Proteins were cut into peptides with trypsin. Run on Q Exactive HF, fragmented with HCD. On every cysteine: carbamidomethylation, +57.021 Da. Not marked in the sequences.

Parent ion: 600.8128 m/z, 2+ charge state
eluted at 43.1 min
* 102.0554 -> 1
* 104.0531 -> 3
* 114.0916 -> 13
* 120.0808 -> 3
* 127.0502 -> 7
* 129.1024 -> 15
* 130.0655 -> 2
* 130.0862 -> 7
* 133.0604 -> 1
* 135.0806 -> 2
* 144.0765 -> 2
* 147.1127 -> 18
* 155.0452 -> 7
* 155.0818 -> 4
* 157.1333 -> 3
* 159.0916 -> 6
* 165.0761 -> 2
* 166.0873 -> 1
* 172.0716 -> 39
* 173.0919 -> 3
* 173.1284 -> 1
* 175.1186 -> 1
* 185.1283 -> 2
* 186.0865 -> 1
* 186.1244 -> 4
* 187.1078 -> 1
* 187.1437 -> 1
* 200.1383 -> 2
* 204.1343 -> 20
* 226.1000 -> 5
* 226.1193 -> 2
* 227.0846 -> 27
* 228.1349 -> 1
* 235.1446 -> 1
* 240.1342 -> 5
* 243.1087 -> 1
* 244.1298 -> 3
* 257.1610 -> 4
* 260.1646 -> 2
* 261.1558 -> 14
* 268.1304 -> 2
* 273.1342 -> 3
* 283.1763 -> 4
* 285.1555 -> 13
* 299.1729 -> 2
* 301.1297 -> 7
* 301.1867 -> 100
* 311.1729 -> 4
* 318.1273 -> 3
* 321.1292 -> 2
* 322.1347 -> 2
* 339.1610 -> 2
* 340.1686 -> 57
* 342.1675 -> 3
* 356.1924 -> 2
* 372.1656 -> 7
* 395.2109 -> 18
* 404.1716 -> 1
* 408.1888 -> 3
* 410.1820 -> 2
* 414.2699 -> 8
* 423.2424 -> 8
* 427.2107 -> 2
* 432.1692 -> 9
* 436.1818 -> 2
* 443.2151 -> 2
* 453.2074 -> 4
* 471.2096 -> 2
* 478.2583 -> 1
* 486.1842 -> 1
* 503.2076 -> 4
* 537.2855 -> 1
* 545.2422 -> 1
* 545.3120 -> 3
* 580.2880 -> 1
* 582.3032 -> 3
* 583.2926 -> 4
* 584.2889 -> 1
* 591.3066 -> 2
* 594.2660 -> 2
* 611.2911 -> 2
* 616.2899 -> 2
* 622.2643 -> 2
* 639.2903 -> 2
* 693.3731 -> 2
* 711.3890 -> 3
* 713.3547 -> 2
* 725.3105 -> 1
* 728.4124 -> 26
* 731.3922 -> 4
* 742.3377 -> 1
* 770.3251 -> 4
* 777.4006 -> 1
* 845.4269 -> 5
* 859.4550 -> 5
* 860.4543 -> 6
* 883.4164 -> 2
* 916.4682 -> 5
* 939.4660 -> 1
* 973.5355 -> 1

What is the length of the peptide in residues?
A total of 11 residues.

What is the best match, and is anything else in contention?
GNLANWMIPGK
Probability correct: 0.99
Other possibilities: n/a

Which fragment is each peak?
147.1127 = y1, 204.1343 = y2, 301.1867 = y3, 414.2699 = y4, 545.3120 = y5, 731.3922 = y6, 845.4269 = y7, 916.4682 = y8, 172.0716 = b2, 285.1555 = b3, 356.1924 = b4, 129.1024 = y1-H2O, 130.0862 = y1-NH3, 186.1244 = y2-H2O, 187.1078 = y2-NH3, 283.1763 = y3-H2O, 155.0452 = b2-NH3, 268.1304 = b3-NH3, 453.2074 = b5-NH3, 639.2903 = b6-NH3, 770.3251 = b7-NH3, 883.4164 = b8-NH3, 144.0765 = a2, 257.1610 = a3, 155.0818 = PG internal, 157.1333 = LA-CO internal, 185.1283 = LA internal, 186.0865 = AN internal, 200.1383 = NL-CO internal, 228.1349 = NL internal, 273.1342 = NW-CO internal, 299.1729 = NLA internal, 301.1297 = NW internal, 318.1273 = WM internal, 372.1656 = ANW internal, 432.1692 = NWM internal, 503.2076 = ANWM internal, 104.0531 = imm(M), 159.0916 = imm(W)

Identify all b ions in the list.
b2, b3 and b4.

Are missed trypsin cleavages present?
It has none.

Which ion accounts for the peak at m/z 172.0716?
m/z 172.0716: b2, the first 2 residues (GN), charge 1+.